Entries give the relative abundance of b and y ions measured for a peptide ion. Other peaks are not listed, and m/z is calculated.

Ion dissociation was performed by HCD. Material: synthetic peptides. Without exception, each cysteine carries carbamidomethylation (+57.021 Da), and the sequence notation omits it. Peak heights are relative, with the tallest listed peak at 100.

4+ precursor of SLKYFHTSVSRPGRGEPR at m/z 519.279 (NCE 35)
• 175.119;11 = y1
• 201.123;7 = b2
• 272.172;69 = y2
• 329.218;2 = b3
• 384.709;5 = y7(2+)
• 388.708;1 = b6(2+)
• 399.886;2 = y11(3+)
• 433.569;8 = y12(3+)
• 439.232;3 = b7(2+)
• 458.236;3 = y4
• 479.255;43 = y13(3+)
• 492.282;7 = b4
• 506.276;4 = y9(2+)
• 528.278;61 = y14(3+)
• 555.810;3 = y10(2+)
• 582.633;100 = y15(3+)
• 599.326;17 = y11(2+)
• 601.648;2 = b16(3+)
• 625.331;48 = y16(3+)
• 639.350;2 = b5
• 649.850;33 = y12(2+)
• 663.026;1 = y17(3+)
• 718.379;16 = y13(2+)
• 768.411;1 = y7
• 791.914;8 = y14(2+)
• 873.445;3 = y15(2+)

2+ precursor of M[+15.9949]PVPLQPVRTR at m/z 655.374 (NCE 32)
• 175.119;21 = y1
• 245.095;39 = b2
• 276.167;7 = y2
• 344.164;73 = b3
• 483.796;77 = y8(2+)
• 533.330;17 = y9(2+)
• 581.856;26 = y10(2+)
• 628.389;23 = y5
• 756.448;6 = y6
• 869.532;4 = y7
• 966.584;100 = y8
• 1065.653;6 = y9

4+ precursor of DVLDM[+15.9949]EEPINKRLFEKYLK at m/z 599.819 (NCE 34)
• 147.113;37 = y1
• 215.103;42 = b2
• 260.197;20 = y2
• 328.187;5 = b3
• 423.260;12 = y3
• 516.980;11 = y12(3+)
• 551.355;8 = y4
• 652.020;13 = y15(3+)
• 669.898;12 = y10(2+)
• 680.398;4 = y5
• 690.363;18 = y16(3+)
• 726.440;5 = y11(2+)
• 728.057;9 = y17(3+)
• 774.967;100 = y12(2+)
• 839.488;28 = y13(2+)
• 904.009;44 = y14(2+)
• 977.527;8 = y15(2+)
• 1035.040;7 = y16(2+)

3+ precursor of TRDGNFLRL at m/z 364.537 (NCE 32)
• 132.102;3 = y1
• 187.095;1 = b3(2+)
• 215.606;1 = b4(2+)
• 258.156;8 = b2
• 274.681;1 = y4(2+)
• 288.203;100 = y2
• 373.183;8 = b3
• 401.287;66 = y3
• 430.204;22 = b4
• 544.247;36 = b5
• 548.355;21 = y4
• 662.398;1 = y5
• 691.316;3 = b6
• 804.400;3 = b7

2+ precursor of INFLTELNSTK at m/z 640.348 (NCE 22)
• 147.113;2 = y1
• 228.134;69 = b2
• 248.160;2 = y2
• 335.193;5 = y3
• 375.203;55 = b3
• 449.235;12 = y4
• 488.287;18 = b4
• 526.785;13 = y9(2+)
• 562.320;12 = y5
• 583.806;11 = y10(2+)
• 589.334;4 = b5
• 691.362;24 = y6
• 718.377;4 = b6
• 792.410;100 = y7
• 831.461;3 = b7
• 905.494;57 = y8
• 945.504;2 = b8
• 1032.536;1 = b9
• 1052.562;96 = y9
• 1166.605;18 = y10

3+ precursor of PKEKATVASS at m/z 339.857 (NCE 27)
• 106.050;100 = y1
• 193.082;24 = y2
• 226.155;15 = b2
• 242.150;4 = b4(2+)
• 277.668;4 = b5(2+)
• 328.192;24 = b6(2+)
• 355.198;5 = b3
• 377.727;26 = b7(2+)
• 413.245;29 = b8(2+)
• 456.761;8 = b9(2+)
• 460.756;4 = y9(2+)
• 554.330;11 = b5
• 655.377;10 = b6
• 754.446;10 = b7
• 825.483;5 = b8

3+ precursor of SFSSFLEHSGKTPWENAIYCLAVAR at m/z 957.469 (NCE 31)
• 175.119;20 = y1
• 235.108;29 = b2
• 246.156;9 = y2
• 322.140;12 = b3
• 345.224;8 = y3
• 409.172;4 = b4
• 416.262;15 = y4
• 426.723;2 = y7(2+)
• 483.266;2 = y8(2+)
• 529.346;13 = y5
• 556.240;4 = b5
• 604.291;4 = b11(2+)
• 654.815;5 = b12(2+)
• 669.324;3 = b6
• 689.376;35 = y6
• 703.341;3 = b13(2+)
• 733.366;2 = y12(2+)
• 781.893;20 = y13(2+)
• 796.381;5 = b14(2+)
• 798.367;2 = b7
• 832.417;7 = y14(2+)
• 852.440;100 = y7
• 860.902;10 = b15(2+)
• 917.923;4 = b16(2+)
• 924.975;6 = y16(2+)
• 935.426;12 = b8
• 953.442;12 = b17(2+)
• 965.524;56 = y8
• 968.491;12 = y17(2+)
• 1009.984;5 = b18(2+)
• 1022.458;6 = b9
• 1036.561;27 = y9
• 1037.020;19 = y18(2+)
• 1079.479;3 = b10
• 1101.542;11 = y19(2+)
• 1150.604;35 = y10
• 1158.084;8 = y20(2+)
• 1171.531;5 = b20(2+)
• 1207.574;8 = b11
• 1231.618;4 = y21(2+)
• 1275.134;4 = y22(2+)
• 1279.646;24 = y11
• 1308.622;8 = b12
• 1318.650;6 = y23(2+)
• 1465.726;7 = y12
• 1562.778;20 = y13
• 1663.826;4 = y14

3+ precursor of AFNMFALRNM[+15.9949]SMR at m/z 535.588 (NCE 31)
• 175.119;9 = y1
• 219.113;17 = b2
• 333.156;10 = b3
• 405.689;2 = y6(2+)
• 462.231;5 = y7(2+)
• 497.750;20 = y8(2+)
• 571.284;33 = y9(2+)
• 636.804;33 = y10(2+)
• 693.826;100 = y11(2+)
• 767.360;8 = y12(2+)

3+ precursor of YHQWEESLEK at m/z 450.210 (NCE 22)
• 147.113;13 = y1
• 195.123;1 = y3(2+)
• 238.639;8 = y4(2+)
• 276.155;17 = y2
• 301.130;23 = b2
• 303.161;3 = y5(2+)
• 308.137;23 = b4(2+)
• 367.682;1 = y6(2+)
• 372.659;28 = b5(2+)
• 389.239;16 = y3
• 429.188;27 = b3
• 437.180;10 = b6(2+)
• 460.722;1 = y7(2+)
• 476.271;75 = y4
• 480.696;3 = b7(2+)
• 524.751;1 = y8(2+)
• 593.280;5 = y9(2+)
• 605.314;100 = y5
• 615.267;49 = b4
• 734.357;15 = y6
• 744.310;22 = b5
• 873.353;4 = b6
• 960.385;2 = b7
• 1073.469;1 = b8

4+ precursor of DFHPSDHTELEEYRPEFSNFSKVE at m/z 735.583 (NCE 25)
• 148.060;75 = y1
• 247.129;34 = y2
• 249.111;12 = b4(2+)
• 400.162;43 = b3
• 418.670;14 = b7(2+)
• 469.194;15 = b8(2+)
• 533.715;25 = b9(2+)
• 590.257;14 = b10(2+)
• 592.285;9 = y10(2+)
• 723.367;25 = y6
• 751.867;19 = y12(2+)
• 816.389;19 = y13(2+)
• 847.391;100 = y21(3+)
• 880.910;27 = y14(2+)
• 937.452;34 = y15(2+)
• 1001.973;18 = y16(2+)
• 1166.001;18 = b19(2+)

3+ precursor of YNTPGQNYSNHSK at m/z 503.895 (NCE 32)
• 147.113;7 = y1
• 234.145;14 = y2
• 278.114;48 = b2
• 286.643;1 = y5(2+)
• 368.175;4 = y6(2+)
• 371.204;8 = y3
• 379.161;11 = b3
• 425.196;3 = y7(2+)
• 485.247;8 = y4
• 489.225;4 = y8(2+)
• 517.736;12 = y9(2+)
• 533.235;1 = b5
• 566.263;100 = y10(2+)
• 572.279;36 = y5
• 616.786;27 = y11(2+)
• 661.294;1 = b6
• 735.342;20 = y6
• 775.337;2 = b7
• 849.385;21 = y7
• 977.444;3 = y8
• 1034.465;18 = y9
• 1131.518;10 = y10

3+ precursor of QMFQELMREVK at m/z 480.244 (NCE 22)
• 147.113;5 = y1
• 246.181;17 = y2
• 260.106;4 = b2
• 266.166;2 = y4(2+)
• 331.686;4 = y5(2+)
• 407.175;4 = b3
• 452.750;45 = y7(2+)
• 516.779;53 = y8(2+)
• 590.313;100 = y9(2+)
• 597.276;5 = b9(2+)
• 646.810;2 = b10(2+)
• 655.833;15 = y10(2+)